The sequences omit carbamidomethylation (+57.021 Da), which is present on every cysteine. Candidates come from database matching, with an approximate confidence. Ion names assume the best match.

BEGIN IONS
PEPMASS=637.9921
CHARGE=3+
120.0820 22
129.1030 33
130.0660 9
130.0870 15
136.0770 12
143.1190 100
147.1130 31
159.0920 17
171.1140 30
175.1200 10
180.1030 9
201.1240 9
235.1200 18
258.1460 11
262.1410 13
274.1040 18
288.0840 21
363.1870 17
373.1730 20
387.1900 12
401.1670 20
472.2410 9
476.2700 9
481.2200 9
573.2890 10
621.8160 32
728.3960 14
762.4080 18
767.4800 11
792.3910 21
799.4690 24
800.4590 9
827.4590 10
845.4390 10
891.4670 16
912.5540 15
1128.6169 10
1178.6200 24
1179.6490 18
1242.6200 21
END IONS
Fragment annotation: 143.1190 is a(2), 129.1030 is y(1)-H2O, 621.8160 is y(10)++, 147.1130 is y(1), 171.1140 is b(2), 1178.6200 is y(10)-CH4SO, 120.0820 is imm(F), 1242.6200 is y(10), 288.0840 is internal-GDD, 401.1670 is internal-GDDI, 235.1200 is internal-PH, 762.4080 is y(6), 130.0870 is y(1)-NH3, 387.1900 is y(3)-H2O, 258.1460 is y(2)-H2O, 573.2890 is y(9)++, 845.4390 is y(7)-CH4SO, 130.0660 is y(2)-NH3++
Assignment: AVGDDIVPHVM[Oxidation]PFIEEK
Reliability: probable, 90%
Modifications: oxidation on M11
Monoisotopic mass: 1910.9448 Da
Explained intensity: 59%
Bonds covered: 5 of 16
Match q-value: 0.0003
Taxon: Arabidopsis thaliana
Residues whose order the peaks leave open: A1-V2, G3-V7, H9-M11, P12-E16

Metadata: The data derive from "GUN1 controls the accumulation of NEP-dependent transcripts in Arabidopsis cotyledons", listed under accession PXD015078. Organism: Arabidopsis thaliana. The sample: strain: Col-0; genotype: wild type; material: seedlings (cotyledons); treatment: none (no lincomycin); time: 6 days after sowing; extract: soluble protein fraction. Protease: trypsin. The data come from Q Exactive.